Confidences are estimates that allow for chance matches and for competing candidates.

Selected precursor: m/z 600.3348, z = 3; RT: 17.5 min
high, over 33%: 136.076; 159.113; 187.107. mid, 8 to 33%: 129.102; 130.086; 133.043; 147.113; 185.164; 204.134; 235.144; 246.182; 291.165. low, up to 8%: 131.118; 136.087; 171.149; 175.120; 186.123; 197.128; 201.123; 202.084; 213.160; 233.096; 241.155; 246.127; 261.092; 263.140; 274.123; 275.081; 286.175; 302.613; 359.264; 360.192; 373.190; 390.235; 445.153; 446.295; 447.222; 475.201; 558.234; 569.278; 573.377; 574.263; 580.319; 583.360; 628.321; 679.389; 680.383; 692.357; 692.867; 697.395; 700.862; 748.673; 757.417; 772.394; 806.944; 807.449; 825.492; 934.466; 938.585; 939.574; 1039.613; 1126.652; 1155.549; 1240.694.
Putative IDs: {"SVVLC[Carbamidomethyl]NSTIKNHSLVK": "confident"}
Mods: carbamidomethylation on C5
Theoretical neutral mass: 1797.9771 Da
Error: +3.0 ppm
Intensity explained: 62%
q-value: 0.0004
Species: Saccharomyces cerevisiae
Measured neutral mass: 1797.983 Da
Peak labels: 129.102 -> y1-18, 130.086 -> y1-17, 133.043 -> Imm-C(cam), 147.113 -> y1, 159.113 -> a2, 185.164 -> int. VL-28, 187.107 -> b2, 201.123 -> int. SL, 202.084 -> int. NS, 213.160 -> int. VL, 246.127 -> int. LC[Carbamidomethyl]-28, 246.182 -> y2, 274.123 -> int. LC[Carbamidomethyl], 275.081 -> int. C[Carbamidomethyl]N, 286.175 -> b3, 359.264 -> y3, 373.190 -> int. VLC[Carbamidomethyl], 446.295 -> y4, 583.360 -> y5, 679.389 -> y6-18, 692.357 -> y12-17(2+), 697.395 -> y6, 700.862 -> y12(2+), 757.417 -> y13(2+), 806.944 -> y14(2+), 807.449 -> y14(2+) 13C, 825.492 -> y7, 938.585 -> y8, 1039.613 -> y9, 1126.652 -> y10, 1240.694 -> y11

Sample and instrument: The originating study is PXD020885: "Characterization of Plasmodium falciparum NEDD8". Material from Saccharomyces cerevisiae was analysed. Sample conditions: strain: BY4741; material: anti-HA immunoprecipitate of cell lysate; genotype: rub1 deletion expressing HA-tagged yeast Rub1; treatment: anti-HA immunoprecipitation; medium: YPD; extract: in-gel tryptic digest. Digested with trypsin. Acquisition details: instrument Q Exactive HF, fragmentation HCD.